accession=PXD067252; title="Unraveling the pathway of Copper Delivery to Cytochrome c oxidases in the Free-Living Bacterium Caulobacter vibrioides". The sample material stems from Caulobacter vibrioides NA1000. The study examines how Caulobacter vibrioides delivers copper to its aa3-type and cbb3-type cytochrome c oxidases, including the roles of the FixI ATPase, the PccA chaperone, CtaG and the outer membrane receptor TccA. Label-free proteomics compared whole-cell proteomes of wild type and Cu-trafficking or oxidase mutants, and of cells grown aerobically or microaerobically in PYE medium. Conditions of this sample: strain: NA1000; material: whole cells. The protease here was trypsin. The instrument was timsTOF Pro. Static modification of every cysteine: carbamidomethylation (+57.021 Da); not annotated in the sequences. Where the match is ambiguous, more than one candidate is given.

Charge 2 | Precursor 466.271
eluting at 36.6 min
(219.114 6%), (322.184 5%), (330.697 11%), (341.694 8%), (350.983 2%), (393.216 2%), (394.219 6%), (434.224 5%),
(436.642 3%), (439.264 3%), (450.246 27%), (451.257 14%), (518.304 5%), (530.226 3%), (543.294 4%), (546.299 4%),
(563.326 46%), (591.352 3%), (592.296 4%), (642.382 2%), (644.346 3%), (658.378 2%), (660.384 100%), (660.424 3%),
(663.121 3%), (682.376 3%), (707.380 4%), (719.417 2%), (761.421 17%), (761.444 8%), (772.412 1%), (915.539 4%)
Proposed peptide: GLTPLGAFR [99%]
Modifications: none; Elemental formula: C43H70N12O11; Intensity explained: 69%; Bonds covered: 5 of 8; Source protein: acetyl-CoA C-acyltransferase (CCNA_03575, A0A0H3CFB3); Location: 271-279; Organism: Caulobacter vibrioides; Order taken from the database: G1-L2, G6-A7, F8-R9
Assigned peaks: internal AF = 219.114, y2 = 322.184, y6(2+) = 330.697, y4 = 450.246, y5-NH3 = 546.299, y5 = 563.326, y6 = 660.384, y7 = 761.421